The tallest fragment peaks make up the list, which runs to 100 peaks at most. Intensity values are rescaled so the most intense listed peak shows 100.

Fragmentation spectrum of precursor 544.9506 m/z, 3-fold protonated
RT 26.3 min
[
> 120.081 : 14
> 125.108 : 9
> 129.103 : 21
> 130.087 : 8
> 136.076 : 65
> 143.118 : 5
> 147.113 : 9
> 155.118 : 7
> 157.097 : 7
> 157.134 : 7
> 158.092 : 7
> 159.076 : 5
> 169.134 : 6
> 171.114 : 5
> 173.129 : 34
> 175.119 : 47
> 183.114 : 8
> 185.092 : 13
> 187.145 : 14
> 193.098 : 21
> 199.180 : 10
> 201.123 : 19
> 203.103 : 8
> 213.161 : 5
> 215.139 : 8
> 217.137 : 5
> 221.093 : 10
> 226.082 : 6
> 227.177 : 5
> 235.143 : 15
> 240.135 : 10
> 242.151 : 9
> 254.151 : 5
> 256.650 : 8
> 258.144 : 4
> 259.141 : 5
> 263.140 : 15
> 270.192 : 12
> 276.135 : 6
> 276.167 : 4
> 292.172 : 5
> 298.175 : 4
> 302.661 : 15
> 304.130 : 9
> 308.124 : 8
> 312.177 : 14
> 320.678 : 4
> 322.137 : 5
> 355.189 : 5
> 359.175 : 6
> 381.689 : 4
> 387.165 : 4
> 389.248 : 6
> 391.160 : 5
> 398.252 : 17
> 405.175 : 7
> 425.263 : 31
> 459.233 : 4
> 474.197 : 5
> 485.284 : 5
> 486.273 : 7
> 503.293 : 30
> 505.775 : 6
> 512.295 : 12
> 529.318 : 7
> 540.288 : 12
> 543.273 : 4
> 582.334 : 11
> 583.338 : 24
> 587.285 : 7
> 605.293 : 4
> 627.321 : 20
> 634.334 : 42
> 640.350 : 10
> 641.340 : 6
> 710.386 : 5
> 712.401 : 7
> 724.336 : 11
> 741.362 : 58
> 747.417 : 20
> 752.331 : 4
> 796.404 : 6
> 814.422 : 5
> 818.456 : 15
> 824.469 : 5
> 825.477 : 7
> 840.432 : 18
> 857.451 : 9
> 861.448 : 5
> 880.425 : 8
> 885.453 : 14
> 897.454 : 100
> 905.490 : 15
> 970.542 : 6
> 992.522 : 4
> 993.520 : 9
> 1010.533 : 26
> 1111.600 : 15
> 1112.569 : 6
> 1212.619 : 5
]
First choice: LSGYTTLGVNSDIHR
Confidence: 99%
Molecular formula: C70H113N21O24
Calculated mass: 1631.8267 Da
Bonds covered: 13 of 14
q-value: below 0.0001
Protein: Betaine aldehyde dehydrogenase (EmuJ_000904200, A0A068YA49)
Neutral mass: 1631.830 Da
Residues whose order the peaks leave open: L1-S2
Assignments: 129.103 = internal GV-CO | 136.076 = imm(Y) | 143.118 = internal LG-CO | 157.097 = internal GV | 158.092 = y1-NH3 | 171.114 = internal LG | 173.129 = a2 | 175.119 = y1 | 183.114 = b2-H2O | 185.092 = internal TT-H2O | 187.145 = internal TL-CO | 193.098 = internal GY-CO | 201.123 = b2 | 203.103 = internal TT | 215.139 = internal TL | 221.093 = internal GY | 240.135 = b3-H2O | 258.144 = b3 | 308.124 = internal SGY | 312.177 = y2 | 425.263 = y3 | 459.233 = y12^3+ | 505.775 = y9^2+ | 540.288 = y4 | 605.293 = b6-H2O | 627.321 = y5 | 724.336 = y6-NH3 | 741.362 = y6 | 840.432 = y7 | 880.425 = y8-NH3 | 897.454 = y8 | 992.522 = y9-H2O | 993.520 = y9-NH3 | 1010.533 = y9 | 1111.600 = y10 | 1212.619 = y11

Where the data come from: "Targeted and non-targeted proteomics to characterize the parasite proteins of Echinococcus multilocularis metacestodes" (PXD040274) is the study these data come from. Sampled organism(s): Echinococcus multilocularis. The sample: material: metacestode vesicle tissue; method: nanoLC C18, Q Exactive, data-dependent label-free. The peptides come from proteins digested with trypsin. The experiment used HCD for fragmentation.